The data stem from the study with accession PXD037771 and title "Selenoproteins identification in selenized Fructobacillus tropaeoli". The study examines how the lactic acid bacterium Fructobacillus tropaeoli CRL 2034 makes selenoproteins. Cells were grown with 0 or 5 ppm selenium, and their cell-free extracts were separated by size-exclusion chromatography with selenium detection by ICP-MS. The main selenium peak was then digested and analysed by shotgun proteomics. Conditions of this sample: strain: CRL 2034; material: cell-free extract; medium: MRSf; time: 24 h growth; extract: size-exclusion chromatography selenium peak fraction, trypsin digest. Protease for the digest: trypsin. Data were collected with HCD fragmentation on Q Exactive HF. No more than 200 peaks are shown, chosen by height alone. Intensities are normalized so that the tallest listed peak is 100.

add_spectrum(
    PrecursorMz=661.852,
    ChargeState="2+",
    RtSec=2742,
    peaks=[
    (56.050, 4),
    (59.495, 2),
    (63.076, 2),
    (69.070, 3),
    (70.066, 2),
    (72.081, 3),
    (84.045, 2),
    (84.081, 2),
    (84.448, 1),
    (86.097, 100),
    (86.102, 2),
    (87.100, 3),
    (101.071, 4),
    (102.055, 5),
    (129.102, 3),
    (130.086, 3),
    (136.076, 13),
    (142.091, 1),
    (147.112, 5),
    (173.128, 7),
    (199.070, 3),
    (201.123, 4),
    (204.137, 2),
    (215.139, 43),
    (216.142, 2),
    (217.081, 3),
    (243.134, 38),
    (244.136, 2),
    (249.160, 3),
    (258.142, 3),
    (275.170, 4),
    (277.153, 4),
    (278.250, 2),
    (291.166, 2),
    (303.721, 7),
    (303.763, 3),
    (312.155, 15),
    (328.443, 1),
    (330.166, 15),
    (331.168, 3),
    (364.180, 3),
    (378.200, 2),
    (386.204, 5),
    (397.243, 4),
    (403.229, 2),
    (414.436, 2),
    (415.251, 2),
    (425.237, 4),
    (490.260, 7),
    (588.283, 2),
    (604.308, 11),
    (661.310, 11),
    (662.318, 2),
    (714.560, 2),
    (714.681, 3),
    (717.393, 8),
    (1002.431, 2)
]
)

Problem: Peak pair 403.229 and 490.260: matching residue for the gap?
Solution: For a gap of 87.031, the match is serine (S), with residue mass 87.032.

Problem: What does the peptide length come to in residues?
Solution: 11 residues.

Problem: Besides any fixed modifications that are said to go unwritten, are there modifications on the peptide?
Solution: Modifications to report: none.

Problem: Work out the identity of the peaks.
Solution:
ion	m/z
immonium E-H2O	84.045
immonium K-NH3	84.081
immonium L/I	86.097
immonium L/I M+1	87.100
immonium Q	101.071
immonium E	102.055
y1-H2O	129.102
y1-NH3	130.086
immonium Y	136.076
y1	147.112
int SL-CO	173.128
int ES-H2O	199.070
int SL	201.123
a2	215.139
a2 M+1	216.142
int ES	217.081
b2	243.134
b2 M+1	244.136
int LY-CO	249.160
y2-NH3	258.142
y2	275.170
int LY	277.153
b3-H2O	312.155
b3	330.166
b3 M+1	331.168
y3-NH3	386.204
y3	403.229
b4-H2O	425.237
y4	490.260
y5	604.308
y6	717.393

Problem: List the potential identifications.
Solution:
* IESLYLNSQQK (99%)

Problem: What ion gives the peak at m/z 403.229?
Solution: That peak, m/z 403.229, is y3: the last 3 residues (QQK), charge 1+.

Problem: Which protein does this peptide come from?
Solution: NH(3)-dependent NAD(+) synthetase (nadE, A0ABM9MZL2), residues 250 to 260.

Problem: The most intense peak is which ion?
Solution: The peak at m/z 86.097 is immonium L/I: the immonium ion of leucine or isoleucine.